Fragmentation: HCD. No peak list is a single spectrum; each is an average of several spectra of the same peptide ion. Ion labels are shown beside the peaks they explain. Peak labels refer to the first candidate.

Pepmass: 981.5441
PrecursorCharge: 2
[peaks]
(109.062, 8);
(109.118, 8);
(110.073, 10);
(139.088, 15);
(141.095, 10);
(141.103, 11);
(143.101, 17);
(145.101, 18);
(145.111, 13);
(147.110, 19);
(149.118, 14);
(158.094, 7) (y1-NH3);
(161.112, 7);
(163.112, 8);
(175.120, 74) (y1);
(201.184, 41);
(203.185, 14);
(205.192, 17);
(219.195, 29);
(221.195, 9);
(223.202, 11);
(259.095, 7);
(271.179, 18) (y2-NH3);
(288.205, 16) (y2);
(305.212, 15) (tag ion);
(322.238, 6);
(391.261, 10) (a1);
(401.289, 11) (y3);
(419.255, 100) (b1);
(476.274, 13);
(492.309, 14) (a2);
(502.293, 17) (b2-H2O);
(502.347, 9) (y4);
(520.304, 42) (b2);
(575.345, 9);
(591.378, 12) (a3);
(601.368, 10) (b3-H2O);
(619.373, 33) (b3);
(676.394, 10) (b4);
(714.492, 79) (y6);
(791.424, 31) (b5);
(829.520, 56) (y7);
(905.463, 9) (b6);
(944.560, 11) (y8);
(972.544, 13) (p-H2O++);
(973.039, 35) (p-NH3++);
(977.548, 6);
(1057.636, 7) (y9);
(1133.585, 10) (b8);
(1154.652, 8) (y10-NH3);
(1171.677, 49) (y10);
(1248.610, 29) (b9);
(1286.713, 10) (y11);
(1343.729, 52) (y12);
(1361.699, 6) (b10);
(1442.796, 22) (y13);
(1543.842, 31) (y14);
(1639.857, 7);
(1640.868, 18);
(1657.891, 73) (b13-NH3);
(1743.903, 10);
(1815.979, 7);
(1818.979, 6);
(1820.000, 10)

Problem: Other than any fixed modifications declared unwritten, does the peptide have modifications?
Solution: Yes. Modification(s): an iTRAQ 8-plex tag on the N-terminus.

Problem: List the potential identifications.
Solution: [iTRAQ8plex]-NTVGDNLDDLVTILR, probability 99%

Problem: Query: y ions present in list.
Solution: y1, y2, y3, y4, y6, y7, y8, y9, y10, y11, y12, y13 and y14.

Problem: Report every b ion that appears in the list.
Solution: b1, b2, b3, b4, b5, b6, b8, b9 and b10.